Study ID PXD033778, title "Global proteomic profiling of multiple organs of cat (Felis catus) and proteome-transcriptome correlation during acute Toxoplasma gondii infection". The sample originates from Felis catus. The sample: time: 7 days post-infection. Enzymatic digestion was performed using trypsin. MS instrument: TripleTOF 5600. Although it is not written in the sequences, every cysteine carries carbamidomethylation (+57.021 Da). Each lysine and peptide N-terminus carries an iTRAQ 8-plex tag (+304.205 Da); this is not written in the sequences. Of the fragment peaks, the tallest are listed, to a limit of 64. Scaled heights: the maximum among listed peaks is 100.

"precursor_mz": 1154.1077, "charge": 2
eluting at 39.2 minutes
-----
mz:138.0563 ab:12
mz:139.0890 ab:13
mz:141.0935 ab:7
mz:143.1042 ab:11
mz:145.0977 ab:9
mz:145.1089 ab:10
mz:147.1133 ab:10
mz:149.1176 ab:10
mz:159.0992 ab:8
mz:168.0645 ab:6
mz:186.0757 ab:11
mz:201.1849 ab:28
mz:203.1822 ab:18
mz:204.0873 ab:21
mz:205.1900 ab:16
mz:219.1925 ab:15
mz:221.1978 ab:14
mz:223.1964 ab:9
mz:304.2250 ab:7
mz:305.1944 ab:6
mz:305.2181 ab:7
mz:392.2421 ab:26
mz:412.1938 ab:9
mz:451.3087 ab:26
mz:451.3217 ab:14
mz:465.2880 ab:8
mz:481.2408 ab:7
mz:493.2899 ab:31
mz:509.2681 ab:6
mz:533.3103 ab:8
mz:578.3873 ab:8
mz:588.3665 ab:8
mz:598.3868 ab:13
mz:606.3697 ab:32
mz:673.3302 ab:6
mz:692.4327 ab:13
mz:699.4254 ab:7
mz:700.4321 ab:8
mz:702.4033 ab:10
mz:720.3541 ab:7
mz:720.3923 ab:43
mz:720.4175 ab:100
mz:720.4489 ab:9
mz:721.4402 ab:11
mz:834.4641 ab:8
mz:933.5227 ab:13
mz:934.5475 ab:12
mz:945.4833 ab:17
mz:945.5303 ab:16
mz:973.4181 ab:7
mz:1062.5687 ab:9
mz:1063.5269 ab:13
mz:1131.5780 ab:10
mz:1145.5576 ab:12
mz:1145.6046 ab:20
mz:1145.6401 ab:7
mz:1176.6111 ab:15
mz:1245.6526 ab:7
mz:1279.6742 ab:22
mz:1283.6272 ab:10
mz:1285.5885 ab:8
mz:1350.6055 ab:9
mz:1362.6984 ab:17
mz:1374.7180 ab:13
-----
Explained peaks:
392.2421,b1
412.1938,int(PQW)
451.3217,y1
493.2899,b2
578.3873,a3
588.3665,b3-18
598.3868,y2
606.3697,b3
673.3302,y8-17^2
699.4254,y3
702.4033,b4-18
720.4175,b4
933.5227,y5
945.5303,b6
1062.5687,y6
1145.6046,precursor-17^2
1176.6111,y7
1245.6526,b8
1362.6984,y8
1374.7180,b9
Proposed peptide: STLNPQWNESFTFK
Confidence in the match: 99%
Modifications: only the fixed ones
Molecular formula: C92[13C]14H159N25[15N]2O30
Precursor error: -6.4 ppm
Protein: Protein kinase C (PRKCA, A0ABI7X0T1)
Protein positions: 313-326